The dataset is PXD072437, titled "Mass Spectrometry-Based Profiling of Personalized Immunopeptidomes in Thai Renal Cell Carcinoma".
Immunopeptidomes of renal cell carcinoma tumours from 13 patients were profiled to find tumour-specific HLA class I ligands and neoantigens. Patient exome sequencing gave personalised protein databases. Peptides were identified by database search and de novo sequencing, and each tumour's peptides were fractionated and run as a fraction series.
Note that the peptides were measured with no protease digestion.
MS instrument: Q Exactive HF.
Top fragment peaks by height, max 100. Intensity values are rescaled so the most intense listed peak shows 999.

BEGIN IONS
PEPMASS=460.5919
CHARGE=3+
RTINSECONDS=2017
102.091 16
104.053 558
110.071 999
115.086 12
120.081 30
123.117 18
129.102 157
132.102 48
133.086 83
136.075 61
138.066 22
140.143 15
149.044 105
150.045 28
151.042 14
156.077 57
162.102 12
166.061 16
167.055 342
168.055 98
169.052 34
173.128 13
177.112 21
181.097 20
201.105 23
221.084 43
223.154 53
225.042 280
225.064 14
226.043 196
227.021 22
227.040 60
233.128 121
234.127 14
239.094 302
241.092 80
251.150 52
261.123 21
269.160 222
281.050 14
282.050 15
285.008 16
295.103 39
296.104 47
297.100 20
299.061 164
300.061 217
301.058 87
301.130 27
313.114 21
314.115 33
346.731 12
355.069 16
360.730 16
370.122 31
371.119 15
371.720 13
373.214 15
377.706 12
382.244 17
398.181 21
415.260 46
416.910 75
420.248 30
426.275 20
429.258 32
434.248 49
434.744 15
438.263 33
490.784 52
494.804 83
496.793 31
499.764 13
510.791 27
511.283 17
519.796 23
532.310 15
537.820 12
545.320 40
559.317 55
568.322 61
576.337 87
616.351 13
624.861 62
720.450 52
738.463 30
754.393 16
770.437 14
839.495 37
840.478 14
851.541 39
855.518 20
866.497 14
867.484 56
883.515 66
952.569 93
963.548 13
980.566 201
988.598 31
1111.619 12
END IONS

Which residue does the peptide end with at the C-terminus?
L/I (leucine or isoleucine).

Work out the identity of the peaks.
{"132.102": "y1+ +I", "269.160": "y2+ +H", "382.244": "y3+ +L", "738.463": "y6+ +RSI", "851.541": "y7+ +I", "426.275": "y7++", "988.598": "y8+ +H", "494.804": "y8++", "576.337": "y9++ +Y", "624.861": "y10++ +P", "416.910": "y10+++", "499.764": "b8++", "251.150": "y2-H2O+", "720.450": "y6-H2O+", "360.730": "y6-H2O++", "616.351": "y10-NH3++", "201.105": "a2+", "398.181": "int. PYH", "754.393": "int. PYHIRS", "104.053": "Imm-M", "110.071": "Imm-H", "136.075": "Imm-Y"}

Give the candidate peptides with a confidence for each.
MPYHIRSILHI, 0.99